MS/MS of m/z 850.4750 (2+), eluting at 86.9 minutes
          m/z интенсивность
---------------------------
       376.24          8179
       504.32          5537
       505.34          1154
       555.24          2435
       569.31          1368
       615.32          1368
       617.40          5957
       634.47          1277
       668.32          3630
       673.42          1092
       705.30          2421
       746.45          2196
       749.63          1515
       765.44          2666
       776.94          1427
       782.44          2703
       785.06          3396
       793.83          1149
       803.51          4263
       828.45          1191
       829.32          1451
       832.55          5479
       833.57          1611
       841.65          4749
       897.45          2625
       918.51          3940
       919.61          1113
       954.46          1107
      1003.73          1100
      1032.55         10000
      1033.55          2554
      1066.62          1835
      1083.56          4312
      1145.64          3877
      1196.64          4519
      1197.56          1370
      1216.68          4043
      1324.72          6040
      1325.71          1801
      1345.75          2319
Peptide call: VAAIEALNDGELQK(tmt) [very strong]
Modified residues: a TMT 6/10/11-plex tag on K14
Calculated monoisotopic mass: 1698.9355 Da
Precursor mass error: -0.0 ppm
Share of listed intensity explained: 78%
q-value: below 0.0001
Measured neutral mass: 1698.935 Da
Order not fixed by the main ion series: V1-I4
Fragment assignments: 1032.55 y7, 376.24 y1, 1324.72 b13, 617.40 y3, 504.32 y2, 841.65 parent-18^2, 1196.64 b12, 1083.56 b11, 803.51 y5, 1216.68 y9, 918.51 y6, 1145.64 y8, 668.32 b7, 782.44 b8, 765.44 b8-17 or y12^2, 897.45 b9, 1033.55 y7+i, 555.24 b6, 1345.75 y10, 746.45 y4, 1325.71 b13+i, 1197.56 b12+i, 505.34 y2+i, 919.61 y6+i, 954.46 b10, 673.42 y10^2

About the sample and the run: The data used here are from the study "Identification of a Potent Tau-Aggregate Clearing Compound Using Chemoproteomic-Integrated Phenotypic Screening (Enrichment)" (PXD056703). Sample from Homo sapiens. Chemoproteomic target identification for a tau-aggregate clearing compound: SH-SY5Y cells were treated with photoaffinity/alkyne probe compounds with or without excess competitor compound, and probe-labelled proteins were enriched and quantified by TMT multiplexing. The study aims to find the protein targets (e.g. ER thioredoxin-domain proteins) that mediate tau aggregate clearance. The sample: strain: SH-SY5Y; material: cell lysate; extract: streptavidin enrichment of probe-labelled proteins. The digest was prepared with trypsin. Acquisition: CID on Orbitrap Fusion Lumos. Fragments were measured at unit resolution, so match them within 0.5 m/z.